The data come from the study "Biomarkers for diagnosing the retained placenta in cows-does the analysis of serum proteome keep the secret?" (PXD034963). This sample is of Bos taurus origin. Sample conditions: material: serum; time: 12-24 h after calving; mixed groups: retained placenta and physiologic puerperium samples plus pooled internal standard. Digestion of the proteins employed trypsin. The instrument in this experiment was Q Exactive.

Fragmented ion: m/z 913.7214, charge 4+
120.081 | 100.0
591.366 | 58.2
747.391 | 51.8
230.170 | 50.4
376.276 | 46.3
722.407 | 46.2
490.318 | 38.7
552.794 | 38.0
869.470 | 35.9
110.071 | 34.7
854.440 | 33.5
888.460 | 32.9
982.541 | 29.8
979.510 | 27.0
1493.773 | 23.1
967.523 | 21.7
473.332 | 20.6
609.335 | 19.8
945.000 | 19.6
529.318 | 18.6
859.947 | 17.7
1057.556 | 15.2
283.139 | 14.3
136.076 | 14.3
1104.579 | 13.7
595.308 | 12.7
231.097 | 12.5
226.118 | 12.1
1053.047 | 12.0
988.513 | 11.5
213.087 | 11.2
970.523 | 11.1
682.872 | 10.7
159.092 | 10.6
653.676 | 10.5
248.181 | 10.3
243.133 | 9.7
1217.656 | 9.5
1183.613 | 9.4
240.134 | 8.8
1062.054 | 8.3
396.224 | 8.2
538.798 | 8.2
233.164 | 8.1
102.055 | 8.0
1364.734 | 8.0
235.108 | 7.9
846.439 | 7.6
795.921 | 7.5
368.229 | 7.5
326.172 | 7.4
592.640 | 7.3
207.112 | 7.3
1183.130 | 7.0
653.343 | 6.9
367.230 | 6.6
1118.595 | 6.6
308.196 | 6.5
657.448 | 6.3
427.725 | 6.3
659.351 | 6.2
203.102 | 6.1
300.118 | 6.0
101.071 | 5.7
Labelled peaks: y1 +K(tmt) at 376.276; y2 +N at 490.318; y3 +T at 591.366; y4 +M at 722.407; y5 +F at 869.470; y6 +T at 970.523; y7 +S at 1057.556; b1 +(tmt)-H at 367.230; b5 at 854.440; b5++ at 427.725; b6 +I at 967.523; b7 +H at 1104.579; b7++ at 552.794; b8 +I at 1217.656; b8++ at 609.335; b9 +F at 1364.734; b9++ at 682.872; b10 +E at 1493.773; b10++ at 747.391; b11++ +P at 795.921; b12++ +Q at 859.947; b13++ +G at 888.460; b13+++ at 592.640; b14++ +I at 945.000; b15++ +S at 988.513; b15+++ at 659.351; b16++ +F at 1062.054; b17++ +L at 1118.595; b15-H2O++ at 979.510; b16-H2O++ at 1053.047; int. ET-CO at 203.102; int. SF-CO at 207.112; int. ET-H2O at 213.087; int. PQ at 226.118; int. ET at 231.097; int. SF at 235.108; int. LE at 243.133; int. PQG at 283.139; int. PQGI at 396.224; imm Q at 101.071; imm E at 102.055; imm H at 110.071; imm F at 120.081; tag ion at 230.170
Candidate sequences: {"(tmt)-HLQMDIHIFEPQGISFLETESTFMTNK(tmt)": "99%"}
Molecular formula: C159[13C]8H257N37[15N]2O48S2; Explained intensity: 81%; Cleavages seen: 21 of 26; From protein: Inter-alpha-trypsin inhibitor heavy chain H4 (ITIH4, Q3T052); Order not fixed by the main ion series: L2-D5, E18-E20